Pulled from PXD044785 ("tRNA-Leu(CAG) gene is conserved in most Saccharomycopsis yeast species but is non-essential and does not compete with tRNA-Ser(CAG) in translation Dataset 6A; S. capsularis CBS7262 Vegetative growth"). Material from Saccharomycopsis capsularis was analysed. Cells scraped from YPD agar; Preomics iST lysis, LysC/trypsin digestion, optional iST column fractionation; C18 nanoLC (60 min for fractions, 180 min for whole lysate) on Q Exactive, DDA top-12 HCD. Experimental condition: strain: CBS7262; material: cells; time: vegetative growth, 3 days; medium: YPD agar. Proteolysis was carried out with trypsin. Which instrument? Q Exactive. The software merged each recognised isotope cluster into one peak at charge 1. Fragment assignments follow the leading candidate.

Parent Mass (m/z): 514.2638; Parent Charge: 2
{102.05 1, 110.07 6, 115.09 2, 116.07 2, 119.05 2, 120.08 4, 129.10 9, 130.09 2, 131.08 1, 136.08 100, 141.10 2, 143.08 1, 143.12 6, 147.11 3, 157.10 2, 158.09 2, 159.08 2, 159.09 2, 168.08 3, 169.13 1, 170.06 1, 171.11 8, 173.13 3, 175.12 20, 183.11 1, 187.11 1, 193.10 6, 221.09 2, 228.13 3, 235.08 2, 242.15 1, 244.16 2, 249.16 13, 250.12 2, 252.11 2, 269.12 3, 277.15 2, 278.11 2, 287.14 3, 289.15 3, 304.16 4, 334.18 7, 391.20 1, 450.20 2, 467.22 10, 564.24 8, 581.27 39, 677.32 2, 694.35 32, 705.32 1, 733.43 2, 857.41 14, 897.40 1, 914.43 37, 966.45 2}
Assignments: 175.12 [y1], 304.16 [y2], 467.22 [y3], 581.27 [y4], 694.35 [y5], 857.41 [y6], 914.43 [y7], 171.11 [b2], 334.18 [b3], 158.09 [y1-NH3], 287.14 [y2-NH3], 450.20 [y3-NH3], 564.24 [y4-NH3], 677.32 [y5-NH3], 897.40 [y7-NH3], 143.12 [a2], 193.10 [int(GY-CO)], 221.09 [int(GY)], 228.13 [int(IN)], 249.16 [int(YI-CO)], 250.12 [int(NY-CO)], 277.15 [int(YI)], 278.11 [int(NY)], 391.20 [int(YIN)], 102.05 [immonium E], 136.08 [immonium Y]
Candidates:
1) LGYINYER: very strong
Modified residues: none | Calculated mass: 1026.5134 Da | Mass error: -0.4 ppm | Backbone bonds with an ion: 7 of 7 | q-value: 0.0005 | Protein: M-AAA protease subunit (DASC09_030380, A0AAV5QNH4) | Location: 814-821 | Observed mass: 1026.513 Da | Order not shown by the fragments: none